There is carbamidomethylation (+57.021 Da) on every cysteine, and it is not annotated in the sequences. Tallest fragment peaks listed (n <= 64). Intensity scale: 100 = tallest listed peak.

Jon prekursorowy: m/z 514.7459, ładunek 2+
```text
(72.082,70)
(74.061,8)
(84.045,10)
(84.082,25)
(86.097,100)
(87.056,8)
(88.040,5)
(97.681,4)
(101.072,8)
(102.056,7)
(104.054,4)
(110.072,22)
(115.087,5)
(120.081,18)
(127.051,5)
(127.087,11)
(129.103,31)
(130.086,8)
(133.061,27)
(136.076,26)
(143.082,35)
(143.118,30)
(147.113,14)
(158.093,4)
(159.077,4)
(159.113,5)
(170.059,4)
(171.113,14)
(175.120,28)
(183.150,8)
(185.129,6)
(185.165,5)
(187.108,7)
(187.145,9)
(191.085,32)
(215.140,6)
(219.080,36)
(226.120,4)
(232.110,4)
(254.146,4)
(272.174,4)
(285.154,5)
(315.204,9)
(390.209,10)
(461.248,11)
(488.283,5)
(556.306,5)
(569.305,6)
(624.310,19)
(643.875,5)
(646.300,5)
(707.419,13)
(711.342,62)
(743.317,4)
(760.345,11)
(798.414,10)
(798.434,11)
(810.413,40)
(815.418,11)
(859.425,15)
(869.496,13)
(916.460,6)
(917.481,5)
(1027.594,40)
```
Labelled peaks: 175.12 -> y1+, 390.21 -> y4+, 461.25 -> y5+, 624.31 -> y6+, 711.34 -> y7+, 810.41 -> y8+, 219.08 -> b2+, 158.09 -> y1-NH3+, 191.09 -> a2+, 72.08 -> imm(V), 104.05 -> imm(M), 136.08 -> imm(Y)
What it could be: {"SMVSYASGAR": "99%"}
Elemental formula: C42H69N13O15S
Precursor neutral mass: 1027.477 Da
Termini: one end was not made by the enzyme
Residues whose order the peaks leave open: S1-M2, S7-A9

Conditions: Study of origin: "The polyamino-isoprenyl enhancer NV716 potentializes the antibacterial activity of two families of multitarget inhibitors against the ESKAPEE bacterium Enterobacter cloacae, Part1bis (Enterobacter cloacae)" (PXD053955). Source species: Enterobacter cloacae. Recorded for this sample: strain: ATCC 23355; material: cell lysate; extract: streptavidin enrichment of click-labelled proteins. Protease used: trypsin. Instrument | Q Exactive Plus. The peak lists were processed by MaxQuant, which moves fragments of known charge to their 1+ m/z.